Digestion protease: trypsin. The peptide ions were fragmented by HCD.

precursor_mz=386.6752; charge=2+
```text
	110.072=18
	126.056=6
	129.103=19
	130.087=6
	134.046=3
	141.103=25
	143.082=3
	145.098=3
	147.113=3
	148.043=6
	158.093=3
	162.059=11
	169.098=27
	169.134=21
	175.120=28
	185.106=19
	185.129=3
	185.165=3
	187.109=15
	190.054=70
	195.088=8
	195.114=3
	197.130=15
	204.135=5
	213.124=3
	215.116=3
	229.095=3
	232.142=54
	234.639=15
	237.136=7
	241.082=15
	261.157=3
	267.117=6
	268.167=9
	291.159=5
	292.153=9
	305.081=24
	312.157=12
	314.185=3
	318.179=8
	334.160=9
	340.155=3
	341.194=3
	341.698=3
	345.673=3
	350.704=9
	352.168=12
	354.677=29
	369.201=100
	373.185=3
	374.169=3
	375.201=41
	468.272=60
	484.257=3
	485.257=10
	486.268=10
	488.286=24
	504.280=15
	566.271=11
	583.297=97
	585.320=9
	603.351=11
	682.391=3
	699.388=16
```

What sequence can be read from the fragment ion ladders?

Neutral precursor mass: 771.336 Da, from m/z 386.6752 at charge 2+.

In the y series, reading runs from the C-terminus and begins at water plus a proton (19.018):
y1 175.120: +156.102 = R
y2 232.142: +57.022 = G
y3 369.201: +137.059 = H
y4 468.272: +99.071 = V
y5 583.297: +115.025 = D
Delta (MH+ - last y): 189.05 = M(+15.99) with the terminal +42.01

Reading the b ions from the N-terminus, with a proton (1.007) as the start:
b1 190.054: +189.047 = M(+15.99) with the terminal +42.01
b2 305.081: +115.027 = D

The spectrum matches [+42.0106]-M[+15.9949]DVHGR, whose calculated mass is 771.333 Da.

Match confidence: 99%
Assigned peaks: 110.072: immonium H, 158.093: y(1)-NH3+, 162.059: a(1)+, 175.120: y(1)+, 190.054: b(1)+, 195.088: internal HG, 215.116: y(2)-NH3+, 232.142: y(2)+, 234.639: y(4)++, 237.136: internal VH, 241.082: b(2)-CH4SO+, 292.153: y(5)++, 305.081: b(2)+, 354.677: precursor-CH4SO++, 369.201: y(3)+, 468.272: y(4)+, 566.271: y(5)-NH3+, 583.297: y(5)+